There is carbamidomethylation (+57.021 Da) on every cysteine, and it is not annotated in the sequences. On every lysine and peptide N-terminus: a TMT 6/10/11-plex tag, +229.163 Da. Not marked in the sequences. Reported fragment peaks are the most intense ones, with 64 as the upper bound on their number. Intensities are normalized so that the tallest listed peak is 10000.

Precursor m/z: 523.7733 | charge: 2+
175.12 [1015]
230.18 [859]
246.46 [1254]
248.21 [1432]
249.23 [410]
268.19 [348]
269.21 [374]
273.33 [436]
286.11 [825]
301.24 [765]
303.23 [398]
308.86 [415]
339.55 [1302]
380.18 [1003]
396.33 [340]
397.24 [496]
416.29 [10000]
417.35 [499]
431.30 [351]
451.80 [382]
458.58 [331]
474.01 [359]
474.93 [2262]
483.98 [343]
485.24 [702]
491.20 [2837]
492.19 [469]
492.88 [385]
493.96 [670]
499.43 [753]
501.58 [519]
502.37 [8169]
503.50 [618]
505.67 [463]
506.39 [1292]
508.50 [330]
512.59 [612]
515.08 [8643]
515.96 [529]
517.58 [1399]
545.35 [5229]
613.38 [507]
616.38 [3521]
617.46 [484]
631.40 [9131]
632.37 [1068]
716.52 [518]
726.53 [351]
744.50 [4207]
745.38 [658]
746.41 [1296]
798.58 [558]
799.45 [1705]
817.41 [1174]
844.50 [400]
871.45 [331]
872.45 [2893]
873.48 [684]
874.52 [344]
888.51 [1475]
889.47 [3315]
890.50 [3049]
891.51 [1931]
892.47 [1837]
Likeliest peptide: ADEAQQR
Match confidence: very strong
Competing matches: none found
PTMs: only the fixed ones; Chemical formula: C39[13C]4H72N13[15N]O16; Calculated monoisotopic mass: 1045.5355 Da; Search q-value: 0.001; From protein: FYVE and coiled-coil domain-containing protein 1 (FYCO1, Q9BQS8); Species: Homo sapiens; Precursor neutral mass: 1045.532 Da
Identified fragments: [(175.12, "y1"), (273.33, "a1"), (301.24, "b1"), (303.23, "y2"), (416.29, "b2"), (417.35, "b2 isotope"), (431.30, "y3"), (485.24, "y4-NH3"), (502.37, "y4"), (503.50, "y4 isotope"), (515.08, "prec-H2O++"), (545.35, "b3"), (613.38, "y5-H2O"), (616.38, "b4"), (617.46, "b4 isotope"), (631.40, "y5"), (632.37, "y5 isotope"), (744.50, "b5"), (745.38, "b5 isotope"), (746.41, "y6"), (844.50, "a6"), (872.45, "b6"), (873.48, "b6 isotope")]

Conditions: Source organism: Homo sapiens. Peptides were produced with trypsin as the protease. Acquisition details: instrument Orbitrap Fusion Lumos, fragmentation CID. Fragment tolerance: 0.5 m/z.